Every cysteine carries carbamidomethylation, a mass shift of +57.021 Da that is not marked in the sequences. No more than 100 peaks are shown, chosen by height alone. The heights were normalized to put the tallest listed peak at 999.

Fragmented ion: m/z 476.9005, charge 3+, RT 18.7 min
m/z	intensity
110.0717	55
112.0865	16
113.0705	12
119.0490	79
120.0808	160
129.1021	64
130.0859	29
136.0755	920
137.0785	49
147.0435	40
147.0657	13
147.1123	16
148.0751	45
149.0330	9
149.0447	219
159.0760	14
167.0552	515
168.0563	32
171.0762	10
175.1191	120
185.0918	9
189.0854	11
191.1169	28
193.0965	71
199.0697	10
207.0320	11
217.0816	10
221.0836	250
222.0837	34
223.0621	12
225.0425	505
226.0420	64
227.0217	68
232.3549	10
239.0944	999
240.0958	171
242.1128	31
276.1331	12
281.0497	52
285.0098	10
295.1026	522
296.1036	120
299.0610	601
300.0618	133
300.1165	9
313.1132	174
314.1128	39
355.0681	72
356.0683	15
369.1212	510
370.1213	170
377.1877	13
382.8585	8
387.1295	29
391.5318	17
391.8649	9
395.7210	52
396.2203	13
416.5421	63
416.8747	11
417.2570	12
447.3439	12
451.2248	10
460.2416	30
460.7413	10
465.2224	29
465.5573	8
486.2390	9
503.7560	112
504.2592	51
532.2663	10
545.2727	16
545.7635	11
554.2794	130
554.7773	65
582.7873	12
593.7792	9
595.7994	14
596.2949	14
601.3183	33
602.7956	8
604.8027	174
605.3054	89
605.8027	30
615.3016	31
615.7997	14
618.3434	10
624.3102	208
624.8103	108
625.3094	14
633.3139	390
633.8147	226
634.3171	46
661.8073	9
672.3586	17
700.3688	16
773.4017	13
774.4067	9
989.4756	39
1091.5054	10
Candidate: YGTTSETATWRR
Posterior probability: 99%
PTMs: none; Intensity explained: 33%; Bonds covered: 8 of 11; Source protein: Neprilysin (MME, P08473); Protein positions: 399-410; Precursor neutral mass: 1427.680 Da; Order not shown by the fragments: T7-A8, T9-R11
Explained peaks: 112.0865 [imm(R-NH3)], 136.0755 [imm(Y)], 137.0785 [imm(Y) isotope], 175.1191 [y1], 193.0965 [a2], 395.7210 [y6^2], 396.2203 [y6^2 isotope], 460.2416 [y7^2], 460.7413 [y7^2 isotope], 503.7560 [y8^2], 504.2592 [y8^2 isotope], 545.2727 [y9-H2O^2], 545.7635 [y9-NH3^2], 554.2794 [y9^2], 554.7773 [y9^2 isotope], 595.7994 [y10-H2O^2], 596.2949 [y10-NH3^2], 601.3183 [y4-NH3], 604.8027 [y10^2], 605.3054 [y10^2 isotope], 605.8027 [y10^2 2nd isotope], 618.3434 [y4], 624.3102 [y11-H2O^2], 624.8103 [y11-H2O^2 isotope], 625.3094 [y11-H2O^2 2nd isotope], 633.3139 [y11^2], 633.8147 [y11^2 isotope], 634.3171 [y11^2 2nd isotope], 672.3586 [y5-NH3], 773.4017 [y6-NH3], 774.4067 [y6-NH3 isotope], 989.4756 [y8-NH3]

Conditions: Sample origin: Homo sapiens. Sample details: material: urine; clinical group: healthy; extract: protein fraction (ultrafiltration retentate, digested); fraction: fraction 7-9; method: LC-MS/MS, Q Exactive. Dissociation method: HCD.